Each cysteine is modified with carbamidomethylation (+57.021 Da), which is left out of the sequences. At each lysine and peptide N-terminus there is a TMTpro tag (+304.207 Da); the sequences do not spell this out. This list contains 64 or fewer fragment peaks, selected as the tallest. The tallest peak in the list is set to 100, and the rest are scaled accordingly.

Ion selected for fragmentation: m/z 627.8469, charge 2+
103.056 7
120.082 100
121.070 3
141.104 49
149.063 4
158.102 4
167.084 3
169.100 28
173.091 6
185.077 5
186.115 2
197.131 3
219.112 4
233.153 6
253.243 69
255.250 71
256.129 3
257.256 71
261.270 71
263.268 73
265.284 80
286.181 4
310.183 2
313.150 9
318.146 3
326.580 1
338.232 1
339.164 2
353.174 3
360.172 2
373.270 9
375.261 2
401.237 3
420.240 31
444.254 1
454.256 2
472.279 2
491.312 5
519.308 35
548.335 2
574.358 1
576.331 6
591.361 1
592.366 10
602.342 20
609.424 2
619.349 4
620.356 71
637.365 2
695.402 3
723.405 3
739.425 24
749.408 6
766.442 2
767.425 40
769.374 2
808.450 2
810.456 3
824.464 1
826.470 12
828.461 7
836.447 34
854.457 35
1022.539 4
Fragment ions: 401.237 -> y4, 420.240 -> b1, 519.308 -> b2, 620.356 -> b3, 767.425 -> b4, 854.457 -> b5, 1022.539 -> b7, 602.342 -> b3-18, 749.408 -> b4-18, 836.447 -> b5-18, 491.312 -> a2, 592.366 -> a3, 739.425 -> a4, 256.129 -> SPA internal, 120.082 -> immonium F
Putative IDs:
* DVTFSPATI (confidence 99%)
Monoisotopic mass: 1253.6828 Da
Share of listed intensity explained: 39%
Bond coverage: 6 of 8
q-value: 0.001
Precursor neutral mass: 1253.679 Da
Residues the ladder does not order: P6-A7, T8-I9

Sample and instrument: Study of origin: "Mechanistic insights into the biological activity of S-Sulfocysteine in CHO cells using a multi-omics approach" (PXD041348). Organism of origin: Cricetulus griseus. Sample conditions: run type: fraction series; strain: CHO-K1 GS; material: cells; extract: tryptic peptides, high pH reversed-phase fraction; fraction: fraction 2. Digestion of the proteins employed trypsin. The instrument was timsTOF Pro.